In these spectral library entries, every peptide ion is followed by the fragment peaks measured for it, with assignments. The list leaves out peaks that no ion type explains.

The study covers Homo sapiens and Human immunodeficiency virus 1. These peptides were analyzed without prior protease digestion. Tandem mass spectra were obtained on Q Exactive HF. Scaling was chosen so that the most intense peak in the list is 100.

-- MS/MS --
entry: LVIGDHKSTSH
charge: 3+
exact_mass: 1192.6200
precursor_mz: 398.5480
         m/z         Int.          Ion
      84.081           24    imm K-NH3
      86.097          100      imm L/I
     110.071           47        imm H
     138.066            2    y(1)-H2O+
     156.077           70        y(1)+
     171.113            7  internal-IG
     185.165           94        a(2)+
     213.160           24        b(2)+
     225.098            7    y(2)-H2O+
     243.109            6        y(2)+
     266.161            4  internal-HK
     286.140            3 internal-IGD
     406.188            3       y(7)++
     423.198            4 internal-IGDH
     431.188           11        y(4)+
     541.274            2    y(5)-H2O+
     559.283           12        y(5)+
     678.331            5    y(6)-H2O+
     696.341           38        y(6)+
     850.375           15    y(8)-H2O+
     868.390           41        y(8)+
     963.463           20    y(9)-H2O+
     981.474           72        y(9)+
    1080.542           12       y(10)+
Conf.: near certain, 99%

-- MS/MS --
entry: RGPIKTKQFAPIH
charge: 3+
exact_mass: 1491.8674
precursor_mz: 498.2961
         m/z         Int.          Ion
     110.071           24        imm H
     120.081            5        imm F
     156.076           63        y(1)+
     230.150            3  internal-KT
     269.160            2        y(2)+
     366.213           14        y(3)+
     396.271            4        a(4)+
     424.266            6        b(4)+
     437.250            5        y(4)+
     535.334            2    b(5)-NH3+
     552.361           12        b(5)+
     584.318            6        y(5)+
     625.412            1        a(6)+
     635.397            4    b(6)-H2O+
     653.408            6        b(6)+
     695.348            6    y(6)-NH3+
     712.377            3        y(6)+
     781.502           13        b(7)+
     840.468            3        y(7)+
     891.550            8    b(8)-H2O+
     909.559            7        b(8)+
    1056.627            5        b(9)+
    1099.670            2       a(10)+
    1110.638            4   b(10)-NH3+
    1127.666           22       b(10)+
    1207.690            2   b(11)-NH3+
    1224.718           16       b(11)+
    1309.807           15       a(12)+
    1337.802           44       b(12)+
    1492.870          100   precursor+
Conf.: near certain, 99%

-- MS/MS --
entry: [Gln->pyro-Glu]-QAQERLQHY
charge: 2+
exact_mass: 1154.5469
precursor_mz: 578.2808
         m/z         Int.          Ion
      84.044            7        a(1)+
      86.096           15      imm L/I
     101.071            6        imm Q
     102.055            5        imm E
     110.071           53        imm H
     136.075           20        imm Y
     182.081           25        y(1)+
     301.129            5    y(2)-H2O+
     311.134            4        b(3)+
     319.140           18        y(2)+
     569.274            3 precursor-H2O++
     596.277            5        b(5)+
     709.361            6        b(6)+
     809.425            7        a(7)+
     827.415            3    y(6)-H2O+
     837.419           52        b(7)+
     946.484           19        a(8)+
     957.449            5    b(8)-NH3+
     974.478           27        b(8)+
    1155.552          100   precursor+
Conf.: near certain, 99%

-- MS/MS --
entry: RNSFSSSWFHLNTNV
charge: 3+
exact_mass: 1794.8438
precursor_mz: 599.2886
         m/z         Int.          Ion
     159.092           39        imm W
     358.183           16        b(3)+
     505.252           28        b(4)+
     574.273           18    b(5)-H2O+
     592.284           24        b(5)+
     661.302           18    b(6)-H2O+
     679.316           22        b(6)+
     748.337           16    b(7)-H2O+
     766.348           41        b(7)+
     952.426           28        b(8)+
    1099.495           78        b(9)+
    1208.559           18       a(10)+
    1236.555          100       b(10)+
    1349.639           55       b(11)+
    1435.685           12       a(12)+
    1463.680           98       b(12)+
    1546.718           76   b(13)-H2O+
    1564.728           30       b(13)+
    1661.740           37   b(14)-NH3+
Conf.: near certain, 99%